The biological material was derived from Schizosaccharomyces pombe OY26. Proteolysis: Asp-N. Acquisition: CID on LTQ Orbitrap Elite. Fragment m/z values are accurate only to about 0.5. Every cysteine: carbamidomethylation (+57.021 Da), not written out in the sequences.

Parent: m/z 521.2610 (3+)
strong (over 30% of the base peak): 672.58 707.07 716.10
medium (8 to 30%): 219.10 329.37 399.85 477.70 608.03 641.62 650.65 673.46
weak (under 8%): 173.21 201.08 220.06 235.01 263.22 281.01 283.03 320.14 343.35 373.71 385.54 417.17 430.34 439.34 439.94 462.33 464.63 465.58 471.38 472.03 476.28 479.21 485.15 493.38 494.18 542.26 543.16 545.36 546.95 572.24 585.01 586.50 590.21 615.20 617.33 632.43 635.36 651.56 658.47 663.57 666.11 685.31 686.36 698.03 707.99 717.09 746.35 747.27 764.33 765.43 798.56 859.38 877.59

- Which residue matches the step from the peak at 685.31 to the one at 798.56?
  Delta = 113.25; match: leucine or isoleucine (L/I) (residue mass 113.08).

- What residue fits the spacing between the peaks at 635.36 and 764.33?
  Spacing 128.97 -> glutamate (E), residue mass 129.04.

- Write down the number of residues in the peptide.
  The peptide is 13 residues long.

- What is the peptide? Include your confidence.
  DFTHAILERMESL - 99%

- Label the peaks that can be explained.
  219.10 y2; 235.01 a2; 263.22 b2; 343.35 b6^2; 399.85 b7^2; 439.34 y7^2; 477.70 b12^3; 479.21 y4; 542.26 b9^2; 608.03 b10^2; 635.36 y5; 641.62 y11-H2O^2 or y11-NH3^2; 650.65 y11^2; 672.58 b11^2; 685.31 b6; 686.36 b6 iso1; 707.07 b12-H2O^2; 716.10 b12^2; 764.33 y6; 765.43 y6 iso1; 798.56 b7; 877.59 y7

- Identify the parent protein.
  Isocitrate dehydrogenase [NAD] subunit 1, mitochondrial (idh1, O13696), residues 344 to 356.